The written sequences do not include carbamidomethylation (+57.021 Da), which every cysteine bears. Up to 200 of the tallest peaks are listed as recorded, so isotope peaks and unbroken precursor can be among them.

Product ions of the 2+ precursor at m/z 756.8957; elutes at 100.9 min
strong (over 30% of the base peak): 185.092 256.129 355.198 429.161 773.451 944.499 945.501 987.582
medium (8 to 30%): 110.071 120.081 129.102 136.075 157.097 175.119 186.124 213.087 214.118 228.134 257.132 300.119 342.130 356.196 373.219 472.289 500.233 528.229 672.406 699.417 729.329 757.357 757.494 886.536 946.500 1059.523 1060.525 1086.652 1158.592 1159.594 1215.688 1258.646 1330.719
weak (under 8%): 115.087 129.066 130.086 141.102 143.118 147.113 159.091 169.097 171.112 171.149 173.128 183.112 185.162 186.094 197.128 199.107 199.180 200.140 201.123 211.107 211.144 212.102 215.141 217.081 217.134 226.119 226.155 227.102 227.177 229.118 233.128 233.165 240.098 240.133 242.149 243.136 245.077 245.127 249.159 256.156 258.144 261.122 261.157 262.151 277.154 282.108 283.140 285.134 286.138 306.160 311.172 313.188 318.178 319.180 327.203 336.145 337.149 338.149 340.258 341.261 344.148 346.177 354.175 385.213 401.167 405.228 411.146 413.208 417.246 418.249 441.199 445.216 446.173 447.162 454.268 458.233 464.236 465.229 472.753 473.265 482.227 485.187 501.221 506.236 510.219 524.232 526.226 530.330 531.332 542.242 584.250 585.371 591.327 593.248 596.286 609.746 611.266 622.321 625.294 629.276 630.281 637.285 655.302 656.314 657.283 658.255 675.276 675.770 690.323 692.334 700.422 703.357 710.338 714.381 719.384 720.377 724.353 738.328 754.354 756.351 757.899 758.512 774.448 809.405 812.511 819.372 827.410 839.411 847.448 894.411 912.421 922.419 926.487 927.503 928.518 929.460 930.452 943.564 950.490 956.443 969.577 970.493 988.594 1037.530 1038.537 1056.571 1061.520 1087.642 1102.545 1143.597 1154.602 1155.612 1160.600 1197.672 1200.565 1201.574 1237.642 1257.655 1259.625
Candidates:
* [Acetyl]-AAAVVDPQQSVVMR (0.99)
Formula: C64H109N19O21S
Precursor mass error: +0.2 ppm
Bond coverage: 11 of 13
Organism: Mus musculus
Precursor neutral mass: 1511.777 Da
Stretches of unproven order: A1-A2, S10-V11
Explained peaks: 157.097 a2, 175.119 y1, 185.092 b2, 186.094 b2 iso1, 228.134 a3, 242.149 AAV internal, 256.129 b3, 257.132 b3 iso1, 306.160 y2, 327.203 a4, 354.175 PQQ internal, 355.198 b4, 405.228 y3, 454.268 b5, 464.236 y8-NH3++, 472.753 y8++, 591.327 y5, 719.384 y6, 847.448 y7, 926.487 y8-H2O, 944.499 y8, 945.501 y8 iso1, 946.500 y8 iso2, 1059.523 y9, 1060.525 y9 iso1, 1061.520 y9 iso2, 1158.592 y10, 1159.594 y10 iso1, 1160.600 y10 iso2, 1257.655 y11

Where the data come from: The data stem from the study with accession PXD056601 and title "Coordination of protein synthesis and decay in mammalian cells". Sample: Mus musculus. Protease: trypsin. Note that the data were acquired on Orbitrap Exploris 480 with HCD fragmentation.